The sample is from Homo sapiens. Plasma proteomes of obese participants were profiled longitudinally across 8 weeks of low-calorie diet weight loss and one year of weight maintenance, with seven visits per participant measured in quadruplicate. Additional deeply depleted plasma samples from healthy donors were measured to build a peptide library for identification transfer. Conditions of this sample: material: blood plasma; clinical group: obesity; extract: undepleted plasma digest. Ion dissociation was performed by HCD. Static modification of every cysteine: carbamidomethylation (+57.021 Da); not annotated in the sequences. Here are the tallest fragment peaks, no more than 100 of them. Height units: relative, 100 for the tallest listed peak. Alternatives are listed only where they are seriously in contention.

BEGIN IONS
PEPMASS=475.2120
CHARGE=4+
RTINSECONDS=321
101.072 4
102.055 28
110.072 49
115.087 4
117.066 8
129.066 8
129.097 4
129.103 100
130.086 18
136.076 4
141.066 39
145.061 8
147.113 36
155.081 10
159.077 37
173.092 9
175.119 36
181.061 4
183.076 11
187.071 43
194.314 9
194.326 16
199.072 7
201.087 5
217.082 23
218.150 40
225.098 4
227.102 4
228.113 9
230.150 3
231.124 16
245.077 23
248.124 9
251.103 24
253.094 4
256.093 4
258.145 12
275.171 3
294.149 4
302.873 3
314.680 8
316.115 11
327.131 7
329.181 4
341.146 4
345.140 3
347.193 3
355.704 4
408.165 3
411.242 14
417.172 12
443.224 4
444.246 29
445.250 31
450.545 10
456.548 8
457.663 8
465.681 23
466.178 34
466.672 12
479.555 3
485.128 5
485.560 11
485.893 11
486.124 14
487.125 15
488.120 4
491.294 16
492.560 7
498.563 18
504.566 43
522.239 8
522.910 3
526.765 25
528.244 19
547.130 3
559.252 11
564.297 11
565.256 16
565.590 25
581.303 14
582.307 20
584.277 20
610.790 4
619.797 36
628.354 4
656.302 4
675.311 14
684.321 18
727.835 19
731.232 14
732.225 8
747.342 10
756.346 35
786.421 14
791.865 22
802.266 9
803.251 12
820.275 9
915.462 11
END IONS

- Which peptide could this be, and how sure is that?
  ADEAGSEADHEGTHSTKR
Assignment confidence: confident, 99%

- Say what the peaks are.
  102.055,imm(E)
110.072,imm(H)
159.077,a_2
175.119,y_1
187.071,b_2
314.680,y_5++
316.115,b_3
345.140,internal EAGS
456.548,y_12+++
485.560,y_13+++
485.893,y_13+++ 13C
491.294,y_4
504.566,y_14+++
526.765,y_9++
528.244,y_15+++
584.277,y_10++
610.790,y_11-H2O++
619.797,y_11++
628.354,y_5
675.311,y_12-H2O++
684.321,y_12++
727.835,y_13++
747.342,y_14-H2O++
756.346,y_14++
786.421,y_7
791.865,y_15++
915.462,y_8